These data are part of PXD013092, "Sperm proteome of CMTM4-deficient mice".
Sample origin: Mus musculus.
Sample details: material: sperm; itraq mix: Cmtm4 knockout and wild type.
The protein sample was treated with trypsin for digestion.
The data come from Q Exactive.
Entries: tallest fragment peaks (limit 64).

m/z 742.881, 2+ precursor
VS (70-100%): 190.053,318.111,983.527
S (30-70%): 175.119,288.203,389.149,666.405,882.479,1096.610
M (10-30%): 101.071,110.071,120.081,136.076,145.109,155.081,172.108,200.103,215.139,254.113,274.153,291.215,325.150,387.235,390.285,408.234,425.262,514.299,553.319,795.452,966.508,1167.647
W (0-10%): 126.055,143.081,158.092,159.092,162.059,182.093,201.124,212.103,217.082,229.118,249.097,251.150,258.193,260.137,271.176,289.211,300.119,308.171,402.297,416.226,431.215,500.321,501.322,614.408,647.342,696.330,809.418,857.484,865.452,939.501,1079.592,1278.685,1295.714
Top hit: (ac)-M(ox)QAITSELQHLR [99%]
Calculated monoisotopic mass: 1483.7453 Da
Taxon: Mus musculus
Stretches of unproven order: none
Assignments: 983.527 = y8, 190.053 = b1, 318.111 = b2, 389.149 = b3, 288.203 = y2, 175.119 = y1, 1096.610 = y9, 882.479 = y7, 666.405 = y5, 200.103 = internal-QA, 325.150 = b3-CH4SO, 1167.647 = y10, 101.071 = imm(Q), 425.262 = y3, 795.452 = y6, 254.113 = b2-CH4SO, 408.234 = y3-NH3, 110.071 = imm(H), 553.319 = y4, 172.108 = internal-QA-CO, 966.508 = y8-NH3, 215.139 = internal-IT, 162.059 = a1, 1278.685 = y11-NH3, 431.215 = internal-ITSE, 251.150 = internal-HL, 865.452 = y7-NH3, 271.176 = y2-NH3, 158.092 = y1-NH3, 1295.714 = y11, 217.082 = internal-SE, 1079.592 = y9-NH3